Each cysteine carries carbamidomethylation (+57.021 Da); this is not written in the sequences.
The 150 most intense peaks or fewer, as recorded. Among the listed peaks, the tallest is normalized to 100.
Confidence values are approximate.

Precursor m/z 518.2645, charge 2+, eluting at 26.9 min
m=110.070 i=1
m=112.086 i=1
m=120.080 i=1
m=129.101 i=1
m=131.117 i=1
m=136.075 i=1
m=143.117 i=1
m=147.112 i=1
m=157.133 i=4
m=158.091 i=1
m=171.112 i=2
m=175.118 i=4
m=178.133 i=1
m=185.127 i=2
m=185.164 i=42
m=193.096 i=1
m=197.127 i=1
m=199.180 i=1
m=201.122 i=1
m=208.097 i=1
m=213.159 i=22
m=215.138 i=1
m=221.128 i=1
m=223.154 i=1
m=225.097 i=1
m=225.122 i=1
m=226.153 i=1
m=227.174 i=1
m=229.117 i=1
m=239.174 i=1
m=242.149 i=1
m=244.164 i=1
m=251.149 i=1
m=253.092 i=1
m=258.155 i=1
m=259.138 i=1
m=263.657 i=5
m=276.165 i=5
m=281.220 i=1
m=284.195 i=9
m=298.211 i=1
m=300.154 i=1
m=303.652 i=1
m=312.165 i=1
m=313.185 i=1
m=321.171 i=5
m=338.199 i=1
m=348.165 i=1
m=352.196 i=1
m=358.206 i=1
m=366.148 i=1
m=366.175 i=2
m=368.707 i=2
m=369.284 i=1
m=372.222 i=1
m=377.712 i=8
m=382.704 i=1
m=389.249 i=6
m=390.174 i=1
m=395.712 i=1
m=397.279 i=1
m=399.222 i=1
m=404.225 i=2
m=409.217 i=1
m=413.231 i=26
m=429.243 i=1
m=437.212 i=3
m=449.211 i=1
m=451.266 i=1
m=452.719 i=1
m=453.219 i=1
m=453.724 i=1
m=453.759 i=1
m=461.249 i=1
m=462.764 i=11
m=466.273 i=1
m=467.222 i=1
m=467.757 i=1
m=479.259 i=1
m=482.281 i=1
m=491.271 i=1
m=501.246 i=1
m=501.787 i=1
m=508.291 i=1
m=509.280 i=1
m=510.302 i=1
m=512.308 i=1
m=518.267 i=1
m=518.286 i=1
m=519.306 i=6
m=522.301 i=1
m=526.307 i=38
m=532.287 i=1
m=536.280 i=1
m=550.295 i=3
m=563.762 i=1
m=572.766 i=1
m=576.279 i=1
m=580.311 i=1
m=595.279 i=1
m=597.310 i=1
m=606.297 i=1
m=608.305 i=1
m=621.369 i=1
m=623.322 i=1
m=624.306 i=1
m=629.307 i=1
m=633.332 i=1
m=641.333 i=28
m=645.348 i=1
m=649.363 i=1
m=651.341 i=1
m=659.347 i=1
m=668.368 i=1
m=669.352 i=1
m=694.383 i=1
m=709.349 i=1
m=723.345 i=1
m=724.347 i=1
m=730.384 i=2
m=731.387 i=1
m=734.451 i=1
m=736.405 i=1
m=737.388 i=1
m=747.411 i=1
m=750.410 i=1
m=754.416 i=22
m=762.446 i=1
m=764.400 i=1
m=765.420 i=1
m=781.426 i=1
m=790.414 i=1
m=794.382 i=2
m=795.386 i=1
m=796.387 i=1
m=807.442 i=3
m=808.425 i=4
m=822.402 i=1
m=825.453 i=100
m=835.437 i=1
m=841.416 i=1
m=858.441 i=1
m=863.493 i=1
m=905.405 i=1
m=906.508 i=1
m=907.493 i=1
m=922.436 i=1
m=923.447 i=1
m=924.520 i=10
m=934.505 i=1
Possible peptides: {"IQAFM(ox)ANPK": "30%"}
Neutral mass: 1034.514 Da
Peak annotations:
y1	147.11
y2	244.16
y3	358.21
y4	429.24
y5	576.28
y6	723.35
y7	794.38
y8	922.44
b2	242.15
b3	313.19
y1-18	129.10
y2-18	226.15
y6-64	659.35
y7-64	730.38
y8-64	858.44
y8-17	905.41
b2-17	225.12
precursor^2+	518.27
Imm-F	120.08
y6 isotope	724.35
y7-64 isotope	731.39
y7 isotope	795.39
y7 2nd isotope	796.39

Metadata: organism=Flavobacterium johnsoniae UW101. Sample conditions: strain: UW101; material: soluble fraction; extract: SDS-PAGE gel bands, trypsin digest. The protein sample was treated with trypsin for digestion. Instrument of acquisition: Orbitrap Fusion Lumos.